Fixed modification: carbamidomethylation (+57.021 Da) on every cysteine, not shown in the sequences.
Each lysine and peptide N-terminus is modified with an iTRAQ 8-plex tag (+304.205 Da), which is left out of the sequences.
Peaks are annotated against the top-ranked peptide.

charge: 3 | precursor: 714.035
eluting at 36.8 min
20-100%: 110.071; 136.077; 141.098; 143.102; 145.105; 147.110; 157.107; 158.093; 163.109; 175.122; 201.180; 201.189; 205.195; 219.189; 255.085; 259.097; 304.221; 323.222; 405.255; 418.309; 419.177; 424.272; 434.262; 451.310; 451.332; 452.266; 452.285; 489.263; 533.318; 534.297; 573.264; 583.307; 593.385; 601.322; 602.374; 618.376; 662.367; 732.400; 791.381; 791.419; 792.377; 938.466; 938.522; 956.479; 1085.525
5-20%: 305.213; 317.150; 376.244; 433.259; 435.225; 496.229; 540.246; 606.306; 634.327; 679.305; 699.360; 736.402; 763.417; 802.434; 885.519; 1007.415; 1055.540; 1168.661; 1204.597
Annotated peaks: y1 +R 175.122; y7 732.400; y8^2 +H 435.225; y9 +S 956.479; y10 +V 1055.540; b1 +E 434.262; b2 +V 533.318; b3 +E 662.367; b4 +E 791.419; b5 +F 938.466; b6 +F 1085.525; y1-H2O 157.107; y1-NH3 158.093; Imm-H 110.071
First choice: EVEEFFVSHGTQSIAR (0.99)
Mods: only the fixed ones
Chemical formula: C88[13C]7H146N25[15N]O30
Intensity explained: 33%
Measured neutral mass: 2139.083 Da

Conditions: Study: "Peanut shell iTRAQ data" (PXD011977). The material is from Arachis hypogaea. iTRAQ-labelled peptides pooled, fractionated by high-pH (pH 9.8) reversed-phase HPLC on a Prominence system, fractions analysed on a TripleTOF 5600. The digesting enzyme was trypsin. Recorded on TripleTOF 5600.